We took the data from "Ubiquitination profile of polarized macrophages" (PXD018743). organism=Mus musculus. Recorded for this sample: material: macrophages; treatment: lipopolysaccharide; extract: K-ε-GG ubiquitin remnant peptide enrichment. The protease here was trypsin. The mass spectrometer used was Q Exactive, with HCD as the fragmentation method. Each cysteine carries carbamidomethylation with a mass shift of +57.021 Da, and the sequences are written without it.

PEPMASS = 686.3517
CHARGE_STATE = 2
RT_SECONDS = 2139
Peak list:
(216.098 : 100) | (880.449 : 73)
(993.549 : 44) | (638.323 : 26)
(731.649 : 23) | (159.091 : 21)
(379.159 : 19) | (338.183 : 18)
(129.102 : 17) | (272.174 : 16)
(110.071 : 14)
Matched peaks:
b2: 216.098
y2: 338.183
b3: 379.159
y5: 638.323
y6: 880.449
y7: 993.549
Peptide matches:
#1 TNYLK[GG]TQAYR, 99%
PTMs: a diglycine remnant of ubiquitin on K5
Matched intensity: 75%
Backbone bonds with an ion: 5 of 9
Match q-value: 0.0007
From protein: Mitochondrial amidoxime reducing component 2 (Mtarc2, Q922Q1)
Measured neutral mass: 1370.689 Da
Termini: one end was not made by the enzyme